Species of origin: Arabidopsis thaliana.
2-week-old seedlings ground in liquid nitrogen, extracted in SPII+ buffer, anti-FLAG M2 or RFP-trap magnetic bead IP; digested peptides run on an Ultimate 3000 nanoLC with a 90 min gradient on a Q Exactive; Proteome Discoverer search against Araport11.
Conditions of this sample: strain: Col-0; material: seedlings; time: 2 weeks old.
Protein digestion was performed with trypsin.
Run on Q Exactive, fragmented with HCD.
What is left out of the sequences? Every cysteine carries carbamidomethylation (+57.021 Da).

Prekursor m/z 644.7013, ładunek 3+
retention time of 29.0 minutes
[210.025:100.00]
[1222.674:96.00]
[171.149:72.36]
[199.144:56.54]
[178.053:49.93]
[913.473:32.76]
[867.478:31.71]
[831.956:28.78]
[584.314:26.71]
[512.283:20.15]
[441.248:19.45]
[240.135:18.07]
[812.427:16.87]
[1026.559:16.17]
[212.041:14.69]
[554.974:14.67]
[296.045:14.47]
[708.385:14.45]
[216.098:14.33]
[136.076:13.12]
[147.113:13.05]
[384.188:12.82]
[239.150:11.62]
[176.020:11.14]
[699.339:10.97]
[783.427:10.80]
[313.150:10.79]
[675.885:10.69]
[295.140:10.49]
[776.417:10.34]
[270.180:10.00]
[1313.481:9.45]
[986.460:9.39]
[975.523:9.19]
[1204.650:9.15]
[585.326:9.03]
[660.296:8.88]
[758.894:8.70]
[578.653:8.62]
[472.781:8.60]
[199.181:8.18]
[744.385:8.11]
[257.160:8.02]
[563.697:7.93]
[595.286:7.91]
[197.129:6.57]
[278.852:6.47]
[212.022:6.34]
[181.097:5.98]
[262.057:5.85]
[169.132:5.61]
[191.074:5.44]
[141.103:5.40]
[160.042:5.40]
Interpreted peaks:
147.113  y(1) +K
584.314  y(5)
699.339  y(6) +D
812.427  y(7) +I
913.473  y(8) +T
1026.559  y(9) +I
1222.674  y(11) +PV
675.885  y(12)(2+) +K
783.427  y(14)(2+) +SQ
831.956  y(15)(2+) +P
554.974  y(15)(3+)
867.478  y(16)(2+) +A
578.653  y(16)(3+)
199.144  b(2) +VV
270.180  b(3) +A
1204.650  y(11)-H2O
171.149  a(2)
169.132  int(PV-CO)
197.129  int(PV)
216.098  int(SQ)
257.160  int(QK)
295.140  int(PSQ-H2O)
313.150  int(PSQ)
384.188  int(APSQ)
441.248  int(PSQK)
Peptide: VVAPSQKPVITIDHQATK, almost certain, 99%
Precursor mass error: -1.0 ppm
Share of listed intensity explained: 57%
Bonds covered: 11 of 17
Taxon: Arabidopsis thaliana
Neutral mass: 1931.082 Da
Specificity: one end was not made by the enzyme
Residues whose order the peaks leave open: S5-Q6, P8-V9, H14-T17